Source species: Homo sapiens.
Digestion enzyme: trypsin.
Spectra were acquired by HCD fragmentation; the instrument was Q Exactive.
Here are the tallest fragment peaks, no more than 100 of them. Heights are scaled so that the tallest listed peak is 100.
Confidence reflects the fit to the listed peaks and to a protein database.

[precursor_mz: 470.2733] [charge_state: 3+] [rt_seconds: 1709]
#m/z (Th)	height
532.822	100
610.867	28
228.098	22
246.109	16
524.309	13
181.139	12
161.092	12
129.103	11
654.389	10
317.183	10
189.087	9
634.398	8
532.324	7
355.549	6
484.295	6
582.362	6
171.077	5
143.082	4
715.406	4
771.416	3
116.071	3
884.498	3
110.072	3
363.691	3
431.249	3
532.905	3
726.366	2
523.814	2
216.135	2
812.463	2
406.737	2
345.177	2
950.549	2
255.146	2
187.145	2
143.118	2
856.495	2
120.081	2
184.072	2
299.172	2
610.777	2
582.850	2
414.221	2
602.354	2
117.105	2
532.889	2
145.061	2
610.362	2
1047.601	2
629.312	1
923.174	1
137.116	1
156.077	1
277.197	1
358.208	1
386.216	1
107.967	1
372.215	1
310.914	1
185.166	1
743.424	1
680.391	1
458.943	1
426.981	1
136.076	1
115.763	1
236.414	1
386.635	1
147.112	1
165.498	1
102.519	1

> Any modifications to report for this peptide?
Yes - a heavy SILAC label on R8 and a heavy SILAC label on R14.

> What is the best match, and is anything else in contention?
TSGVPGNR[Label:13C(6)]PGSVIR[Label:13C(6)]
Probability correct: 0.99

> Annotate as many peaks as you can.
532.822 -> y10++ | 610.867 -> y12++ | 228.098 -> b3-H2O+ | 246.109 -> b3+ | 524.309 -> y10-NH3++ | 181.139 -> y1+ | 161.092 -> a2+ | 654.389 -> y13++ | 317.183 -> a4+ | 189.087 -> b2+ | 634.398 -> y6+ | 484.295 -> y9++ | 582.362 -> y11++ | 171.077 -> b2-H2O+ | 431.249 -> PGNR[Label:13C(6)] internal | 523.814 -> y10-H2O++ | 345.177 -> b4+ | 950.549 -> y9-NH3+ | 602.354 -> y12-NH3++ | 145.061 -> SG internal | 277.197 -> y2-NH3+

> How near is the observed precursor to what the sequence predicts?
The deviation from the calculated m/z of 470.2734 is -0.3 ppm.

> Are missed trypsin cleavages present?
None.